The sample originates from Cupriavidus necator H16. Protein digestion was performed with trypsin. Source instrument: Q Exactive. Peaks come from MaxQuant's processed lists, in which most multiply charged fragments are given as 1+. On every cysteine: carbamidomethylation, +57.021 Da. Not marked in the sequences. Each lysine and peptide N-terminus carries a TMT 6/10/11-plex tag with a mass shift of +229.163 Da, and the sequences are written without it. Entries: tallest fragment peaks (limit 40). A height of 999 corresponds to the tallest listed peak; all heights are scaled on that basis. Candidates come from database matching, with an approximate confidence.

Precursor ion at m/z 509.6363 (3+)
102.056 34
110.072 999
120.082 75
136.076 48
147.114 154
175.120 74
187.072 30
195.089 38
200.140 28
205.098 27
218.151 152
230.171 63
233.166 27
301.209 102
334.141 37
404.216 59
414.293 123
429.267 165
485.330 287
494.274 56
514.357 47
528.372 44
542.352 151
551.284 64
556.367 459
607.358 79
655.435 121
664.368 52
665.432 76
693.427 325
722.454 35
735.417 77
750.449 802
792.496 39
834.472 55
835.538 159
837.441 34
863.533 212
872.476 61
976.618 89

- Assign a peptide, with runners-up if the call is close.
  AQILHQLGYVR [confident]

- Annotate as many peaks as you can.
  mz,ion
110.072,H immonium
136.076,Y immonium
175.120,y1
230.171,tag ion
301.209,b1
429.267,b2
494.274,y4
514.357,a3
542.352,b3
607.358,y5
655.435,b4
735.417,y6
792.496,b5
872.476,y7

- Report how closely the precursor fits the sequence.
  The m/z calculates to 509.6383, so the error is -4.0 ppm.

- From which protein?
  Protein CbxX, chromosomal (cbxXC, P40118), residues 99 to 109; it is shared, with other genes numbering 1.

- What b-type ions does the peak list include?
  b1, b2, b3, b4 and b5.